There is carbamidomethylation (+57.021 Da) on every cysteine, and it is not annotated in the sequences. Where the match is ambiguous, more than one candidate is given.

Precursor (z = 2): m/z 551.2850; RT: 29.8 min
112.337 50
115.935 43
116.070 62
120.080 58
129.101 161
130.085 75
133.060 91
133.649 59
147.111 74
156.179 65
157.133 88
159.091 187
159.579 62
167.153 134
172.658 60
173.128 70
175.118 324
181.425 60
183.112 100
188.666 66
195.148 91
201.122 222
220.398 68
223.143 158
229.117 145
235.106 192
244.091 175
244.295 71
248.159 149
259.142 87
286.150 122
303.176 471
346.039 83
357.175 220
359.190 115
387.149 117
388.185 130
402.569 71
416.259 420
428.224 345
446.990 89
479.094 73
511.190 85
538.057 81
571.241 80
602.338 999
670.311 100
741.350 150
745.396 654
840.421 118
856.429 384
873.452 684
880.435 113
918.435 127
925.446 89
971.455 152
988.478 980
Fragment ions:
- 175.12: y1
- 303.18: y2
- 416.26: y3
- 602.34: y4
- 745.40: y5
- 873.45: y6
- 988.48: y7
- 229.12: b2
- 357.18: b3
- 286.15: y2-NH3
- 856.43: y6-NH3
- 428.22: y6-H2O++
- 971.46: y7-NH3
- 201.12: a2
- 244.09: internal-DQ
- 387.15: internal-DQE(me)
- 159.09: Imm-W
Proposed sequence: IDQE(me)WIQR
Certainty: fairly confident
PTMs: methylation on E4; Chemical formula: C49H76N14O15; Theoretical neutral mass: 1100.5615 Da; Error: -5.5 ppm; Share of listed intensity explained: 64%; Bonds covered: 7 of 7; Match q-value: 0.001; Protein: Branched-chain-amino-acid aminotransferase (Fjoh_4770, A5FAK5); Location: 126-133; Protein's organism: Flavobacterium johnsoniae; Measured neutral mass: 1100.555 Da; Residues whose order the peaks leave open: none

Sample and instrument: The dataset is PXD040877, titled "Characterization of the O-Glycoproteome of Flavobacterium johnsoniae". The sample was sourced from Flavobacterium johnsoniae UW101. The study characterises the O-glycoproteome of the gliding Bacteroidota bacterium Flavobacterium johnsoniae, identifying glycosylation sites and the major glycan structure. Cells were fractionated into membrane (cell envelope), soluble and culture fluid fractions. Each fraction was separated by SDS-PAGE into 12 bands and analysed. Sample details: strain: UW101; material: soluble fraction; extract: SDS-PAGE gel bands, trypsin digest. enzyme=trypsin. These spectra were measured on Orbitrap Fusion Lumos.